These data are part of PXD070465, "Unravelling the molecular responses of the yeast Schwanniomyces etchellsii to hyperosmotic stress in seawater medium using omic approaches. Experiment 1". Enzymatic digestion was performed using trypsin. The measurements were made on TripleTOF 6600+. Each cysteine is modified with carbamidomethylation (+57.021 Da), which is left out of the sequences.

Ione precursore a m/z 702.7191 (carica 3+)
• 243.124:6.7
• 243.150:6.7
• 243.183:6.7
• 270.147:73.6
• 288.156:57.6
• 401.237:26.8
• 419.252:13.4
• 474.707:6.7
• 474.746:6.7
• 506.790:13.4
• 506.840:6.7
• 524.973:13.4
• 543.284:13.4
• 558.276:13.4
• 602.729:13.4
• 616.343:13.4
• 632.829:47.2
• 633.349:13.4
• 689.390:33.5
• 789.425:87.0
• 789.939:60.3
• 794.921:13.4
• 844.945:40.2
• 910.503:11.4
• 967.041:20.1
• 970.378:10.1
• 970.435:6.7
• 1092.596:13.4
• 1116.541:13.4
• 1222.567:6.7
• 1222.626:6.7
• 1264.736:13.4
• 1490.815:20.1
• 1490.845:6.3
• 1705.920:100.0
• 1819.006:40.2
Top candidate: SSLLQSILGDLYKLDGEVR (confidence 90%)
Modifications: none
Chemical formula: C93H156N24O31
Calculated monoisotopic mass: 2105.1368 Da
Mass error: -0.6 ppm
Matched intensity: 59%
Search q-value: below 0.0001
Neutral mass: 2105.135 Da
Residues whose order the peaks leave open: S1-L3, G9-D10, L11-R19
Explained peaks: 270.147 = b3-H2O, 288.156 = b3, 401.237 = b4, 632.829 = y11++, 789.425 = y14++, 844.945 = y15-NH3++, 1092.596 = y9, 1490.815 = y13, 1705.920 = y15, 1819.006 = y16